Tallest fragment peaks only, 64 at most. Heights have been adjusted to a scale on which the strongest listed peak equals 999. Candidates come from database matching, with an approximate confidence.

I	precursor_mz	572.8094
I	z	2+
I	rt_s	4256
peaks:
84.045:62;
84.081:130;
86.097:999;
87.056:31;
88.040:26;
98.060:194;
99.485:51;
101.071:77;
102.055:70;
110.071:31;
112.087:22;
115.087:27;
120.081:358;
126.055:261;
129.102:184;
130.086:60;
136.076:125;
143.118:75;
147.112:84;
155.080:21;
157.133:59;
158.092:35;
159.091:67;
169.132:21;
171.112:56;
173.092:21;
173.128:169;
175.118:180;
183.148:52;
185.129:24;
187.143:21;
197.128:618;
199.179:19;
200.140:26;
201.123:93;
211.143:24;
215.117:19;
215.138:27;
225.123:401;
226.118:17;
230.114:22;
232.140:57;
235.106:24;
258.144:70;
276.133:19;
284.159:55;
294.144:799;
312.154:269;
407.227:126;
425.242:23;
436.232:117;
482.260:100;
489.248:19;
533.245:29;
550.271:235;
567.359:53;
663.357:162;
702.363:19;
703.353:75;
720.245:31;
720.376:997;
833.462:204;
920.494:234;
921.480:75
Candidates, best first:
#1 (fo)-PVSLGINGFGR: fairly high, 85%
#2 anything else: very low, 15%
Mods: formylation on the N-terminus
Monoisotopic mass: 1143.6037 Da
Matched intensity: 82%
Backbone bonds with an ion: 9 of 10
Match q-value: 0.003
Peak labels:
  86.097 imm. L/I
  87.056 imm. N
  98.060 a1
  112.087 imm. R-17
  120.081 imm. F
  126.055 b1
  143.118 internal-LG-28
  158.092 y1-17
  171.112 internal-LG
  173.128 internal-SL-28
  175.118 y1
  197.128 a2
  201.123 internal-SL
  215.117 y2-17
  225.123 b2
  232.140 y2
  258.144 internal-SLG
  284.159 a3
  294.144 b3-18
  312.154 b3
  407.227 b4-18
  425.242 b4
  436.232 y4
  482.260 b5
  533.245 y5-17
  550.271 y5
  663.357 y6
  703.353 y7-17
  720.376 y7
  833.462 y8
  920.494 y9

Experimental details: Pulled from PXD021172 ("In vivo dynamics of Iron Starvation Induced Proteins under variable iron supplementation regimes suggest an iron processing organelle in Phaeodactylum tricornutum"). The biological source of the sample is Phaeodactylum tricornutum. Experimental condition: material: cells. Digested with trypsin. The mass spectrometer was Q Exactive Plus.